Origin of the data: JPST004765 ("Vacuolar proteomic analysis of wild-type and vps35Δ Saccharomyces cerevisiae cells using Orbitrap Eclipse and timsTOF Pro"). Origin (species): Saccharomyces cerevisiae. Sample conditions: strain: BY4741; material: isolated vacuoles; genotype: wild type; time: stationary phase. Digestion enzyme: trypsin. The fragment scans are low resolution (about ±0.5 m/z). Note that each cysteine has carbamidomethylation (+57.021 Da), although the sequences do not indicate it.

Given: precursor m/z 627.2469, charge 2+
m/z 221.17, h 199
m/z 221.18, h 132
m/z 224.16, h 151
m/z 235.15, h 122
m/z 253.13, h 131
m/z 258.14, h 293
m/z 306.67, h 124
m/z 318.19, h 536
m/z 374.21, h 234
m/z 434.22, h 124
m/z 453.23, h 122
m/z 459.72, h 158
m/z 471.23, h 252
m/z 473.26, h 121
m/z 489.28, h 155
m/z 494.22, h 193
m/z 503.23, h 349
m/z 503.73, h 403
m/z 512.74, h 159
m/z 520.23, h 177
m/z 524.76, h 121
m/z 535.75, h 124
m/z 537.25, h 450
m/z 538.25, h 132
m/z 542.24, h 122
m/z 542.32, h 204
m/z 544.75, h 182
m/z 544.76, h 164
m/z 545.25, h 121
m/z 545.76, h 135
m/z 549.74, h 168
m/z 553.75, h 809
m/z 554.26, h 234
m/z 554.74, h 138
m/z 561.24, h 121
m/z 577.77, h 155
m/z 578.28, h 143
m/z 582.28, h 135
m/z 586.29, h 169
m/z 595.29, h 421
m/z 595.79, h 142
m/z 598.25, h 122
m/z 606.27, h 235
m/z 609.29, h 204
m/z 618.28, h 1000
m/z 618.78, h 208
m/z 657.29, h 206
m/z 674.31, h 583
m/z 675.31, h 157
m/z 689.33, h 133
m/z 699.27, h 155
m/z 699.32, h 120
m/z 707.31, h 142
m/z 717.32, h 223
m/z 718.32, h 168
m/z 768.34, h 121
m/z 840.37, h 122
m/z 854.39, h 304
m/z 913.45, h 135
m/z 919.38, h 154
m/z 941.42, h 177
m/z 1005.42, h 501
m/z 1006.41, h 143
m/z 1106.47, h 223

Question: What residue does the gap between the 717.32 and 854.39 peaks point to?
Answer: That is a gap of 137.07, so it matches histidine (H) (residue mass 137.06).

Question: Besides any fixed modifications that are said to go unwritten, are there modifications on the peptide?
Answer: Yes. Present: oxidation on M10.

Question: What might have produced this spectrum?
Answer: FTSDEHHFSM[Oxidation], probability 0.99

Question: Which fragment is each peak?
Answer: a2 221.17 | y2-H2O 235.15 | y2 253.13 | b3-H2O 318.19 | y7²⁺ 459.72 | y8²⁺ 503.23 | y4 537.25 | y4 isotope 538.25 | y9²⁺ 553.75 | precursor-H2O²⁺ 618.28 | y5 674.31 | y5 isotope 675.31 | a6 689.33 | b6-H2O 699.27 | b6 717.32 | b7 854.39 | y8 1005.42 | y8 isotope 1006.41 | y9 1106.47